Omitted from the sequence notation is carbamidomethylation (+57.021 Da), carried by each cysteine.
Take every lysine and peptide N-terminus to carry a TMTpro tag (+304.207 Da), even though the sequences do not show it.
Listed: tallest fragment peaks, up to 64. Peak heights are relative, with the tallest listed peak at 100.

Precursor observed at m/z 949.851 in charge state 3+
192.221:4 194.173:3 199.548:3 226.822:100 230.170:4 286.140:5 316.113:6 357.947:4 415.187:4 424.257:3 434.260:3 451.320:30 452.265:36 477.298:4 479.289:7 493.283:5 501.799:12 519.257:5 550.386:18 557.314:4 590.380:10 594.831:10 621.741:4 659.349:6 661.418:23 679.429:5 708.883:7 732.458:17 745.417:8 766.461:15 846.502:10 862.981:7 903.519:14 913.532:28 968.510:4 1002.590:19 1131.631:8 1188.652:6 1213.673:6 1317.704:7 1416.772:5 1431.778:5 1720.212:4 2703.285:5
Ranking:
- ATLAANGVEGEVFASNVFSEVK - 0.99
PTMs: only the fixed ones
Calculated monoisotopic mass: 2846.5311 Da
Cleavages seen: 17 of 21
Peak annotations: 286.140 is int. GVE, 316.113 is int. EGE, 451.320 is y1+, 477.298 is b2+, 550.386 is y2+, 590.380 is b3+, 661.418 is b4+, 679.429 is y3+, 732.458 is b5+, 766.461 is y4+, 846.502 is b6+, 903.519 is b7+, 913.532 is y5+, 1002.590 is b8+, 1131.631 is b9+, 1188.652 is b10+, 1213.673 is y8+, 1317.704 is b11+, 1416.772 is b12+, 1431.778 is y10+

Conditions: Protein cleavage by trypsin. For these measurements the instrument was Orbitrap Fusion Lumos.